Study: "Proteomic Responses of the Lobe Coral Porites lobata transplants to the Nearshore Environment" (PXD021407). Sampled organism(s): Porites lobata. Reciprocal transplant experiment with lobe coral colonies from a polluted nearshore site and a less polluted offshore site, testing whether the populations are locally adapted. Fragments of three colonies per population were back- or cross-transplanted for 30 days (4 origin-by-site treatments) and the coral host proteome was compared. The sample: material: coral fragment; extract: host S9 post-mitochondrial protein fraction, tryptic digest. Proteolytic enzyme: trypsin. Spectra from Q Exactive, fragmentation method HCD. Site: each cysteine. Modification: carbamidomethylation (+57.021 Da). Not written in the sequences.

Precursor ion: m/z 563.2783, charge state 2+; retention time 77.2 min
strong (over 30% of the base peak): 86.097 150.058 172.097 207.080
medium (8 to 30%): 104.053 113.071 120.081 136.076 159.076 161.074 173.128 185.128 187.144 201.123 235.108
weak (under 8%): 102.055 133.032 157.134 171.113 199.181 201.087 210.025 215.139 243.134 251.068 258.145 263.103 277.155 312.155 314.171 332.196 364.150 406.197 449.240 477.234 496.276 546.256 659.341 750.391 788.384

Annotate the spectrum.
86.097: immonium L/I | 102.055: immonium E | 104.053: immonium M | 136.076: immonium Y | 150.058: y1 | 157.134: a2 | 171.113: int(LG) | 173.128: int(SL-CO) | 185.128: b2 | 201.087: int(AE) | 201.123: int(SL) | 207.080: y2 | 215.139: int(LE-CO) | 243.134: int(LE) | 258.145: int(SLG) | 277.155: int(YL) | 314.171: b3 | 364.150: int(AEY) | 406.197: int(EYL) | 449.240: a4 | 477.234: b4 | 788.384: b7-H2O

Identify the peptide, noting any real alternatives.
* IAEYLESLGM, 99%

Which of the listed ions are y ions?
y1 and y2.

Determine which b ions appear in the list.
b2, b3 and b4.

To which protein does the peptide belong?
Profilin (PLOB_00014930, A0ABN8NEQ9), residues 131 to 140.